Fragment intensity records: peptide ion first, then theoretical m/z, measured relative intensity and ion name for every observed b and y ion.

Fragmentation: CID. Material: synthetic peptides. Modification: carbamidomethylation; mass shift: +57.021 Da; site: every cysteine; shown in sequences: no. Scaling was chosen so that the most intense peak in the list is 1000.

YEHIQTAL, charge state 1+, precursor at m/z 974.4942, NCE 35
[430.172,216] b3
[432.245,7] y4
[543.256,265] b4
[545.329,10] y5
[671.315,347] b5
[682.388,199] y6
[772.362,422] b6
[811.431,6] y7
[843.400,1000] b7

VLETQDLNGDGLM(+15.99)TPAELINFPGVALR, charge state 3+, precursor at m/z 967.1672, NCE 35
[342.202,148] b3
[359.240,164] y3
[443.250,28] b4
[458.309,106] y4
[493.793,96] y9++
[515.330,90] y5
[571.309,110] b5
[612.383,996] y6
[650.375,57] y12++
[686.336,63] b6
[698.901,17] y13++
[749.425,225] y14++
[759.451,449] y7
[799.420,172] b7
[822.943,203] y15++
[873.494,1000] y8
[879.485,20] y16++
[907.995,275] y17++
[913.463,358] b8
[970.484,58] b9
[986.578,677] y9
[994.019,96] y19++
[1085.511,151] b10
[1099.662,174] y10
[1142.532,18] b11
[1228.705,197] y11
[1255.616,277] b12
[1279.650,100] y24++
[1299.742,57] y12
[1396.795,113] y13
[1402.652,329] b13
[1497.842,67] y14
[1503.700,338] b14
[1600.752,19] b15
[1671.789,20] b16
[1800.832,19] b17
[1913.916,29] b18

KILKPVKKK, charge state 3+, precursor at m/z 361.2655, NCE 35
[147.113,20] y1
[242.186,28] b2
[300.216,22] y5++
[340.247,8] b6++
[355.270,1000] b3
[364.263,2] y6++
[403.303,14] y3
[404.294,16] b7++
[420.805,64] y7++
[468.342,146] b8++
[477.347,293] y8++
[483.365,18] b4
[502.371,9] y4
[599.424,13] y5
[679.487,4] b6
[727.519,8] y6
[807.581,4] b7

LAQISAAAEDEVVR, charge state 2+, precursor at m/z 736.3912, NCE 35
[274.187,77] y2
[313.187,185] b3
[373.256,88] y3
[409.206,12] y7++
[426.271,129] b4
[444.725,7] y8++
[480.243,6] y9++
[502.298,128] y4
[513.303,100] b5
[523.759,14] y10++
[580.301,15] y11++
[584.340,241] b6
[617.325,325] y5
[644.331,303] y12++
[655.377,396] b7
[679.849,44] y13++
[726.414,167] b8
[746.368,515] y6
[817.405,1000] y7
[855.457,131] b9
[888.442,904] y8
[959.479,514] y9
[970.484,66] b10
[1046.511,906] y10
[1099.527,70] b11
[1159.595,260] y11
[1198.595,131] b12
[1287.654,14] y12
[1297.663,137] b13
[1358.691,2] y13

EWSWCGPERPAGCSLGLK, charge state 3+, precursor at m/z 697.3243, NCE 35
[260.197,1] y2
[316.129,8] b2
[317.218,7] y3
[339.186,4] y6++
[367.697,1] y7++
[403.161,8] b3
[403.215,8] y8++
[430.302,1] y4
[451.742,18] y9++
[517.334,6] y5
[529.792,93] y10++
[589.241,23] b4
[594.314,20] y11++
[594.748,20] b9++
[642.840,164] y12++
[643.275,164] b10++
[671.351,1000] y13++
[677.365,20] y6
[678.793,27] b11++
[707.304,1] b12++
[734.387,28] y7
[749.271,9] b5
[751.366,761] y14++
[805.424,9] y8
[806.293,12] b6
[830.835,2] b14++
[844.406,168] y15++
[887.922,288] y16++
[902.476,120] y9
[903.345,33] b7
[915.888,1] b16++
[972.430,4] b17++
[980.961,4] y17++
[1032.388,2] b8
[1188.489,1] b9

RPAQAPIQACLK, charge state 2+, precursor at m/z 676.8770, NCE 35
[254.161,90] b2
[260.197,259] y2
[311.177,127] b6++
[325.198,47] b3
[366.707,7] y6++
[367.719,30] b7++
[415.234,8] y7++
[420.228,480] y3
[431.748,435] b8++
[450.752,14] y8++
[453.257,248] b4
[467.267,399] b9++
[491.265,595] y4
[524.294,686] b5
[547.282,503] b10++
[550.300,53] y10++
[598.826,30] y11++
[603.824,243] b11++
[619.323,319] y5
[621.347,58] b6
[732.407,39] y6
[734.431,724] b7
[829.460,524] y7
[862.489,919] b8
[900.497,165] y8
[933.526,1000] b9
[1028.556,47] y9
[1093.557,873] b10
[1099.593,100] y10
[1196.646,393] y11
[1206.641,826] b11